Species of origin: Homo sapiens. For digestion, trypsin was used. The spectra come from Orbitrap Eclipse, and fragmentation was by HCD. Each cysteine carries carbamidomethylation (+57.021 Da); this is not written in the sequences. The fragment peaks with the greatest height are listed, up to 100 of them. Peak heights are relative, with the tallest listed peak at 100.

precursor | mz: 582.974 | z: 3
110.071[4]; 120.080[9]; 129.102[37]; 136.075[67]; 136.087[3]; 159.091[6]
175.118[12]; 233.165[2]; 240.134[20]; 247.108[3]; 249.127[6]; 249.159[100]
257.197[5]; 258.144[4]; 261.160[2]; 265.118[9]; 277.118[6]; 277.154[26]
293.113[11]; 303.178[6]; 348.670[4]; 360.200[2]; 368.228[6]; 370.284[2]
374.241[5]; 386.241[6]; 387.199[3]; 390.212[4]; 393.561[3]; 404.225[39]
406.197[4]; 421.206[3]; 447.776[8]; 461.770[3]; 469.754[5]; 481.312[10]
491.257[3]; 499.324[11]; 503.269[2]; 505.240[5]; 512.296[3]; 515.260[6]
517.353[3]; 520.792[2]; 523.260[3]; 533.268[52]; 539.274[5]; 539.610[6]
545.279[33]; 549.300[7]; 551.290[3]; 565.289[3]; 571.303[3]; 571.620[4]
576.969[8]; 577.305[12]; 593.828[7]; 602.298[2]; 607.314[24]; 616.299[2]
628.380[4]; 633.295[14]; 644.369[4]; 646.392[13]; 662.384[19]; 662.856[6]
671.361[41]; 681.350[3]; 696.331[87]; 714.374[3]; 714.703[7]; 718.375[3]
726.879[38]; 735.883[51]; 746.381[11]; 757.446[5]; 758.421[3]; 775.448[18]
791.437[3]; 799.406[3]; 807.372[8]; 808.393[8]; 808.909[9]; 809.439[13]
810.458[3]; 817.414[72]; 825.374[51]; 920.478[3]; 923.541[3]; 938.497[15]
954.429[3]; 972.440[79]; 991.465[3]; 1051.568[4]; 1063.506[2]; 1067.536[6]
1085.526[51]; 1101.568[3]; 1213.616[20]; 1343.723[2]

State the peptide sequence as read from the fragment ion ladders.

The precursor m/z of 582.974 at charge 3+ translates to a neutral mass of 1745.900 Da.

y ions: C-terminus first, starting mass water plus a proton (19.018):
y1 175.118: +156.100 = R
y2 303.178: +128.060 = Q
y3 404.225: +101.047 = T
y4 533.268: +129.043 = E
y5 696.331: +163.063 = Y
y6 825.374: +129.043 = E
y7 972.440: +147.066 = F
y8 1085.526: +113.086 = L/I
y9 1213.616: +128.090 = K
Last y -> MH+ (whole peptide): 533.29 = an unassigned stretch

Reading the b ions from the N-terminus, with a proton (1.007) as the start:
b2 277.154: +276.147 = perhaps L/I + Y (order unknown)
b3 406.197: +129.043 = E
b5 662.384: +256.187 = possibly K + K

Between the cleavages of b 406.197 and y 1213.616, by the precursor mass: 128.10 = K

These singly charged ions give only part of the sequence: (276.147 Da)EKKLFEYETQR. Mass does not tell L from I, so L stands for either.

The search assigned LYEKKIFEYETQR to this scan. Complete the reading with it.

276.147 Da is LY, whose residues add up to 276.147.
Calculated mass 1745.899 Da; observed 1745.900 Da.

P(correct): 99%
Peak labels:
m/z 120.080: imm. F
m/z 136.075: imm. Y
m/z 175.118: y1+
m/z 233.165: int(IF-CO)
m/z 240.134: int(EK-H2O)
m/z 249.159: a2+
m/z 257.197: int(KK)
m/z 258.144: int(EK)
m/z 261.160: int(IF)
m/z 265.118: int(YE-CO)
m/z 277.118: int(FE)
m/z 277.154: b2+
m/z 293.113: int(YE)
m/z 303.178: y2+
m/z 348.670: y5++
m/z 368.228: int(EKK-H2O)
m/z 370.284: int(KKI)
m/z 386.241: int(EKK)
m/z 387.199: y3-NH3+
m/z 404.225: y3+
m/z 406.197: b3+
m/z 421.206: int(YEK)
m/z 461.770: b7++
m/z 499.324: int(EKKI)
m/z 515.260: y4-H2O+
m/z 517.353: int(KKIF)
m/z 533.268: y4+
m/z 545.279: y12+++
m/z 549.300: int(YEKK)
m/z 576.969: p-H2O+++
m/z 577.305: p-H2O+++ M+1
m/z 607.314: y9++
m/z 662.384: b5+
m/z 671.361: y10++
m/z 696.331: y5+
m/z 726.879: y11-H2O++
m/z 735.883: y11++
m/z 808.909: y12-NH3++
m/z 817.414: y12++
m/z 825.374: y6+
m/z 954.429: y7-H2O+
m/z 972.440: y7+
m/z 1085.526: y8+
m/z 1213.616: y9+